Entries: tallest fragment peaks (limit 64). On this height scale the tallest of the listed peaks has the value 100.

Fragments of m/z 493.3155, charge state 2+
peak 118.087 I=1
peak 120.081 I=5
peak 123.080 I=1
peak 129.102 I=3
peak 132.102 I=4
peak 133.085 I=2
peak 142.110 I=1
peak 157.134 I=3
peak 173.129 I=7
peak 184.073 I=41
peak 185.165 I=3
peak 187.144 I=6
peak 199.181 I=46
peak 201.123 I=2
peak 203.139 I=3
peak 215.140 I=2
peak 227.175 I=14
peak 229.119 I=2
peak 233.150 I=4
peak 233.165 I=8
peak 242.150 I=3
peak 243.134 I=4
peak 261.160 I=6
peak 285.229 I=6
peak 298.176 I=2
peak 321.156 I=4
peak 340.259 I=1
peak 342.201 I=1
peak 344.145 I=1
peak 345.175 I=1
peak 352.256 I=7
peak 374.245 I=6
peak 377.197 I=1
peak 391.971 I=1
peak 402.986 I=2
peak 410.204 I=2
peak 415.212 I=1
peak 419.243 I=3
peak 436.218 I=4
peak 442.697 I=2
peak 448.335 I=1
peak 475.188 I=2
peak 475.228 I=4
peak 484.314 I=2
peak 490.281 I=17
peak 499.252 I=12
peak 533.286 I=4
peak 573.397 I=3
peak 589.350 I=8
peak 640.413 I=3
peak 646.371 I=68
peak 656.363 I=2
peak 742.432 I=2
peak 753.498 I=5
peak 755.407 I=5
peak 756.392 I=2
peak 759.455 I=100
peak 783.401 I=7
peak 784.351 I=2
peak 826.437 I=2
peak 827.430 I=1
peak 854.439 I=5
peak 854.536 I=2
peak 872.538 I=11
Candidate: LLLGVAMRL
Probability: 0.99
Chemical formula: C45H84N12O10S; Calculated monoisotopic mass: 984.6154 Da; Explained intensity: 57%; Cleavages seen: 7 of 8; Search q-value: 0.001; Protein: Small G protein signaling modulator 3 (SGSM3, Q96HU1); Residues: 349-357; Protein's organism: Homo sapiens; Neutral mass: 984.616 Da; Order taken from the database: M7-R8
Peak annotations:
| m/z | ion |
|---|---|
| 132.102 | y(1) |
| 199.181 | a(2) |
| 227.175 | b(2) |
| 340.259 | b(3) |
| 419.243 | y(3) |
| 484.314 | parent-H2O(2+) |
| 490.281 | y(4) |
| 589.350 | y(5) |
| 646.371 | y(6) |
| 742.432 | y(7)-NH3 |
| 759.455 | y(7) |
| 854.536 | b(8) |
| 872.538 | y(8) |

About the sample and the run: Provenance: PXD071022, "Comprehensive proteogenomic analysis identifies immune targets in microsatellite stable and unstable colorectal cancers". The sample was sourced from Homo sapiens. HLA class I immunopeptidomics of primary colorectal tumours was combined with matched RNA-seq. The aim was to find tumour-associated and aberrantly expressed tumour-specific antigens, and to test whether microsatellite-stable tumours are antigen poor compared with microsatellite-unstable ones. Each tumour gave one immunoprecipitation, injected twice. The sample: material: primary tumor tissue (colon); clinical group: colorectal adenocarcinoma; extract: HLA class I peptides (W6/32 immunoprecipitation). Digestion enzyme: none used. Source instrument: Orbitrap Ascend.